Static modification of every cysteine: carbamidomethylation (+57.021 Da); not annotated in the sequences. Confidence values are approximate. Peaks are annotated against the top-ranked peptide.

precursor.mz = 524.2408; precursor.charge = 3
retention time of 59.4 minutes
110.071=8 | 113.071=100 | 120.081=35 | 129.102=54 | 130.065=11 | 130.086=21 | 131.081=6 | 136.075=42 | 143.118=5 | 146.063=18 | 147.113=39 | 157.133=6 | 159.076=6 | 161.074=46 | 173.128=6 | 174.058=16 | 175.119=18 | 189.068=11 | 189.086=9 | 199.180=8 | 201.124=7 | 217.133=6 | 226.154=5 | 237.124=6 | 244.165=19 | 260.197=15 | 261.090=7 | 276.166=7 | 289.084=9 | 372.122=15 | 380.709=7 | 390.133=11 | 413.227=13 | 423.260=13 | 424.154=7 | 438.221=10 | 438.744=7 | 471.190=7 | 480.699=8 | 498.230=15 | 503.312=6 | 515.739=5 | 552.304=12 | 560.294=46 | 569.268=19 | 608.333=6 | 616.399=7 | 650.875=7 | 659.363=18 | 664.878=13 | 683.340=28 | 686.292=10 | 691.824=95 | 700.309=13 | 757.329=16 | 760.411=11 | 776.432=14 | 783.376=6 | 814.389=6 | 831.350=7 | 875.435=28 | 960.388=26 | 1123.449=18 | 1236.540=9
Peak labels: {"y1": 147.113, "y2": 260.197, "y3": 423.260, "y4": 552.304, "y5": 683.340, "y6": 814.389, "y11++": 691.824, "b2": 189.068, "b6": 686.292, "b7": 757.329, "y1-H2O": 129.102, "y1-NH3": 130.086, "a2": 161.074, "int(MEY)": 424.154, "int(PRED)": 498.230, "int(PREDA)": 569.268, "int(PREDAM)": 700.309, "Y immonium": 136.075}
Likeliest peptide: GMPREDAMMEYLK (confidence 99%)
Modifications: none; Molecular formula: C66H107N17O21S3; Theoretical neutral mass: 1569.6990 Da; Error: +1.0 ppm; Matched intensity: 43%; Bond coverage: 8 of 12; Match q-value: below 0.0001; Order not shown by the fragments: G1-M2, P3-D6

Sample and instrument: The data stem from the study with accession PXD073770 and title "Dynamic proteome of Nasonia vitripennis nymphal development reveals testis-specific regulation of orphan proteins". This one is from Nasonia vitripennis. Protein digestion was performed with trypsin. Spectra were acquired on Q Exactive HF.